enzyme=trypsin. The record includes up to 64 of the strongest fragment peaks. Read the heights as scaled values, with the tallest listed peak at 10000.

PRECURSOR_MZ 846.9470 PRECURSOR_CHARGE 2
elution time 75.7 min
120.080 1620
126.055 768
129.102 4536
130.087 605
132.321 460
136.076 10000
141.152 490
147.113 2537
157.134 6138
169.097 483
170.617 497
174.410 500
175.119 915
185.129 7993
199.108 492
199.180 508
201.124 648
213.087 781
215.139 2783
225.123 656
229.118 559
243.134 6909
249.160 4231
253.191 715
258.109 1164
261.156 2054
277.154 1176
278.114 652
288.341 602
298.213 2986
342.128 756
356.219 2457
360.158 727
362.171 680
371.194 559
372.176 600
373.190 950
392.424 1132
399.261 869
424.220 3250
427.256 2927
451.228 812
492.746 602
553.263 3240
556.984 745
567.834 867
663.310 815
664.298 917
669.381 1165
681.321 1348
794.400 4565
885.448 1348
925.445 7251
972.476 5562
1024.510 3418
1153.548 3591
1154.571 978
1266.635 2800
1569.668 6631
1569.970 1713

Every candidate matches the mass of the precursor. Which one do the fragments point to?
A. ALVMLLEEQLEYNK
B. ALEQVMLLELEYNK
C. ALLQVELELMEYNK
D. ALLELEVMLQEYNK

Answer: D (ALLELEVMLQEYNK).

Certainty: high, 99%
Identified fragments:
- y1-H2O, 129.102
- y1-NH3, 130.087
- imm. Y, 136.076
- y1, 147.113
- a2, 157.134
- b2, 185.129
- internal EV-CO, 201.124
- internal LE-CO, 215.139
- internal LE-H2O, 225.123
- internal EV, 229.118
- internal LE, 243.134
- internal QE, 258.109
- y2, 261.156
- internal YN, 278.114
- b3, 298.213
- internal LLE, 356.219
- internal EVM, 360.158
- internal LQE, 371.194
- internal ELE, 372.176
- internal MLQ, 373.190
- a4, 399.261
- y3, 424.220
- b4, 427.256
- y4, 553.263
- y5-H2O, 663.310
- y5-NH3, 664.298
- b6, 669.381
- y5, 681.321
- y6, 794.400
- y7, 925.445
- y8, 1024.510
- y9, 1153.548
- y10, 1266.635